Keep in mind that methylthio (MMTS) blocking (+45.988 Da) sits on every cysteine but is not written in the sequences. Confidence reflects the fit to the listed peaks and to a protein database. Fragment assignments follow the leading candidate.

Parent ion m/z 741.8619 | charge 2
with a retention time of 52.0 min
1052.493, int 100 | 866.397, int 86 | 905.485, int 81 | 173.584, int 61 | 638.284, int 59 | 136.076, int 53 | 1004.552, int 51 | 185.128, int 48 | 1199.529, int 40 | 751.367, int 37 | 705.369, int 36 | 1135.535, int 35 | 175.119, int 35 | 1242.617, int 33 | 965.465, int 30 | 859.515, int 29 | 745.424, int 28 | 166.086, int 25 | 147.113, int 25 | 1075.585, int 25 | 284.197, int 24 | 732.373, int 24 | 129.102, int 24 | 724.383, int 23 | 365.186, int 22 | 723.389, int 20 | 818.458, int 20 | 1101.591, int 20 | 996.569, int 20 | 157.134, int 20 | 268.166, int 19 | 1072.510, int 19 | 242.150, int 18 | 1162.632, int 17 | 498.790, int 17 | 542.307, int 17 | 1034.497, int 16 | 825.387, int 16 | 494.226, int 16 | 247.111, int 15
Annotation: 147.113 y1 +K; 365.186 y3 +SM; 494.226 y4 +E; 638.284 y6 +GS; 751.367 y7 +L; 866.397 y8 +D; 965.465 y9 +V; 1052.493 y10 +S; 1199.529 y11 +M(ox); 185.128 b2 +LA; 284.197 b3 +V; 129.102 y1-H2O; 1034.497 y10-H2O; 1135.535 y11-CH4SO; 157.134 a2; 247.111 internal VM(ox)
Putative peptide: LAVM(ox)SVDLGSESMK, 99%
Mods: oxidation on M4
Precursor mass error: -0.9 ppm
Backbone bonds with an ion: 10 of 13
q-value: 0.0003
Protein's organism: Mus musculus
Measured neutral mass: 1481.709 Da
Residues whose order the peaks leave open: L1-A2, G9-S10, S12-M13

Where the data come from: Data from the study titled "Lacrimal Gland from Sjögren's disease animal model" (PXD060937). Derived from Mus musculus. The sample was digested using trypsin. MS2 spectra: HCD, acquired on Orbitrap Fusion ETD.